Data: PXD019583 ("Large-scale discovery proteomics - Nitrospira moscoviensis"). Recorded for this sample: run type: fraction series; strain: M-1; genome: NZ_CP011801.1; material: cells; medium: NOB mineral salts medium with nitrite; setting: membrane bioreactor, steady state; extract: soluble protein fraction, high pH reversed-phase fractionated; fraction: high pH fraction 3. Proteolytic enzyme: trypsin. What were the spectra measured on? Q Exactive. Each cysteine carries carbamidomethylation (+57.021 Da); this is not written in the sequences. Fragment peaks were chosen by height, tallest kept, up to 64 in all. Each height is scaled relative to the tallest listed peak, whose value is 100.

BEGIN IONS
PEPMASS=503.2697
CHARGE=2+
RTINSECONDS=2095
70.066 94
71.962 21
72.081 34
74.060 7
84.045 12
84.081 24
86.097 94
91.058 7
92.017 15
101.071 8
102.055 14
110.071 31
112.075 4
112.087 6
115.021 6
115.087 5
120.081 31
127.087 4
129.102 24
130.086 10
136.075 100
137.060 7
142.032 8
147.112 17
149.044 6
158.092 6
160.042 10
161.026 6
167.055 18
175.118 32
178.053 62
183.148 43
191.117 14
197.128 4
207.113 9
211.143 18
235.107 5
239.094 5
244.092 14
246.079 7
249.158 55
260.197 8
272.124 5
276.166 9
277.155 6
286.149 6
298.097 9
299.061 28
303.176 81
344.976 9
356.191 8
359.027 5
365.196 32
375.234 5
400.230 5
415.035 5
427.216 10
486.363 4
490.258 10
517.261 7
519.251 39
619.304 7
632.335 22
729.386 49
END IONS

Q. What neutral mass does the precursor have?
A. Mass (neutral) 1004.525 Da, computed as (m/z − 1.00728) × 2.

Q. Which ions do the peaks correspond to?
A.
70.066 imm. P
74.060 imm. T
84.045 imm. Q-NH3
86.097 imm. L/I
101.071 imm. Q
112.087 imm. R-NH3
136.075 imm. Y
158.092 y1-NH3+
175.118 y1+
183.148 internal PL-CO
211.143 internal PL
244.092 internal DQ
249.158 a2+
277.155 b2+
286.149 y2-NH3+
303.176 y2+
356.191 b3-H2O+
365.196 y6++
427.216 internal PLTD
519.251 y4+
632.335 y5+
729.386 y6+

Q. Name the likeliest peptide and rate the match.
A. LYPLTDQR
Assignment confidence: 0.99
Could also be: nothing close

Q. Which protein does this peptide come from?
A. Glucose-1-phosphate adenylyltransferase (glgC1, A0A0K2GD78), residues 17 to 24.

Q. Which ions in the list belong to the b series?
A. b2.

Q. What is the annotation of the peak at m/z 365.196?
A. It is y6++ at m/z 365.196: the last 6 residues (PLTDQR), charge 2+.

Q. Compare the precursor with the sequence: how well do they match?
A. Calc. m/z 503.2718, error -4.2 ppm.